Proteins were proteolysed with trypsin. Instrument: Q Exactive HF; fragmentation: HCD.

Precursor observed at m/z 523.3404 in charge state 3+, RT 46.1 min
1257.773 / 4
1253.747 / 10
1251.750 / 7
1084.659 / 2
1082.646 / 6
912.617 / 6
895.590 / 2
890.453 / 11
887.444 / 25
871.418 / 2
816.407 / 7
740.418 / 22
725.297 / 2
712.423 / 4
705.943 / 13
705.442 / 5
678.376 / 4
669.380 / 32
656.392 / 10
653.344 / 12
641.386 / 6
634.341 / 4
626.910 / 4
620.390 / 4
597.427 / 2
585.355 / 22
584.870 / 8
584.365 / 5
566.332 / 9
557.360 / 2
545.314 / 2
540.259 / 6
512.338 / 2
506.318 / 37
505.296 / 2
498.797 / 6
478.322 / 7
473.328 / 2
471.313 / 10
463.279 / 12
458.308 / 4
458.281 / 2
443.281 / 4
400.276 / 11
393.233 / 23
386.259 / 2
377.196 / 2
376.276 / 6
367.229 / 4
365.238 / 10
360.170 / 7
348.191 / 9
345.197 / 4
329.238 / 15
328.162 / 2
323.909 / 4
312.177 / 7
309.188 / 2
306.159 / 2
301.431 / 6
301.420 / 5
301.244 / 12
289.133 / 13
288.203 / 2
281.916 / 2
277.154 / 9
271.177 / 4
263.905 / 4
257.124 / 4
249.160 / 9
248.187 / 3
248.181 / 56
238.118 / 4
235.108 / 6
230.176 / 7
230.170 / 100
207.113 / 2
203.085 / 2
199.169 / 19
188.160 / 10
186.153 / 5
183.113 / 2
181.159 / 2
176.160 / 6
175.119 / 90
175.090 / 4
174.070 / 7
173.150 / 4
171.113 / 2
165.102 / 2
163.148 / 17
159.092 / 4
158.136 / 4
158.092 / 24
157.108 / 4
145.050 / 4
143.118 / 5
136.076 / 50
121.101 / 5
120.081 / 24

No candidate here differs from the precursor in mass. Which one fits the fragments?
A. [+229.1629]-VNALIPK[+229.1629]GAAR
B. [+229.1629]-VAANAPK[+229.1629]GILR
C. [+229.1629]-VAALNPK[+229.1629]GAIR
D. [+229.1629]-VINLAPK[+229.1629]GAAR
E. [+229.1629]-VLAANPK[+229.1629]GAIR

B; [+229.1629]-VAANAPK[+229.1629]GILR.

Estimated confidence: secure, 99%
Fragment annotation: {"whole tag": 230.170, "y1": 175.119, "y1-NH3": 158.092, "b4": 585.355, "b1": 329.238, "a1": 301.244, "b2": 400.276, "b3": 471.313, "b5": 656.392, "y9(2+)": 584.870, "y6": 912.617, "b8(2+)": 584.365, "y10(2+)": 620.390, "internal-AAN": 257.124, "y1-H2O": 157.108, "y2-NH3": 271.177, "y4": 458.308, "y6-NH3": 895.590, "y2": 288.203, "internal-PK[+229.1629]G": 512.338, "a4": 557.360, "internal-AANA": 328.162}